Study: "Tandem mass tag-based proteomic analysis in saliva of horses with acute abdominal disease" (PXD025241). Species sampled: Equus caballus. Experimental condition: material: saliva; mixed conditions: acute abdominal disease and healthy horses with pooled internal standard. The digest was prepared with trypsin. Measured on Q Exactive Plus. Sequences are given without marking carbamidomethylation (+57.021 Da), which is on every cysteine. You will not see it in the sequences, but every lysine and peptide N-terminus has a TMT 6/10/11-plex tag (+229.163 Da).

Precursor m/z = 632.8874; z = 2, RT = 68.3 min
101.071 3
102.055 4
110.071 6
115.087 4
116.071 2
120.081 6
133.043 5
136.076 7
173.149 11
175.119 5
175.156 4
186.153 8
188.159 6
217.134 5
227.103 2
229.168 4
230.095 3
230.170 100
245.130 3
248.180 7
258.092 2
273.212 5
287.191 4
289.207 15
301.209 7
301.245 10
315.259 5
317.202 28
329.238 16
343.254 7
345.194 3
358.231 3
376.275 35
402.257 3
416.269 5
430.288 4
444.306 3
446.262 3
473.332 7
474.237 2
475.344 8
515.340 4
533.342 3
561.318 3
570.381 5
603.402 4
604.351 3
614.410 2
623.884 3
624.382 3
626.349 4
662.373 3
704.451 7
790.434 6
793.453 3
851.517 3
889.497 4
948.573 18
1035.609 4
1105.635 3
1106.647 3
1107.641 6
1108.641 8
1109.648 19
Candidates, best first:
  SPFTQVK [near certain]
Calculated mass: 1263.7593 Da | Precursor error: +0.8 ppm | Explained intensity: 51% | Bond coverage: 6 of 6 | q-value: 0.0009 | Protein match: Deoxyribonuclease-1 (DNASE1, Q4AEE3) | Order not shown by the fragments: none
Labelled peaks:
101.071 3 imm. Q
102.055 4 unknown
110.071 6 unknown
115.087 4 unknown
116.071 2 unknown
120.081 6 imm. F
133.043 5 unknown
136.076 7 unknown
173.149 11 unknown
175.119 5 unknown
175.156 4 unknown
186.153 8 unknown
188.159 6 unknown
217.134 5 unknown
227.103 2 unknown
229.168 4 unknown
230.095 3 unknown
230.170 100 tag ion
245.130 3 unknown
248.180 7 unknown
258.092 2 unknown
273.212 5 unknown
287.191 4 unknown
289.207 15 a1
301.209 7 unknown
301.245 10 unknown
315.259 5 unknown
317.202 28 b1
329.238 16 unknown
343.254 7 unknown
345.194 3 unknown
358.231 3 unknown
376.275 35 y1
402.257 3 unknown
416.269 5 unknown
430.288 4 unknown
444.306 3 unknown
446.262 3 unknown
473.332 7 unknown
474.237 2 PFTQ internal
475.344 8 y2
515.340 4 unknown
533.342 3 unknown
561.318 3 b3
570.381 5 unknown
603.402 4 y3
604.351 3 unknown
614.410 2 unknown
623.884 3 prec-H2O++
624.382 3 prec-H2O++ 13C
626.349 4 unknown
662.373 3 b4
704.451 7 y4
790.434 6 b5
793.453 3 unknown
851.517 3 y5
889.497 4 b6
948.573 18 y6
1035.609 4 unknown
1105.635 3 unknown
1106.647 3 unknown
1107.641 6 unknown
1108.641 8 unknown
1109.648 19 unknown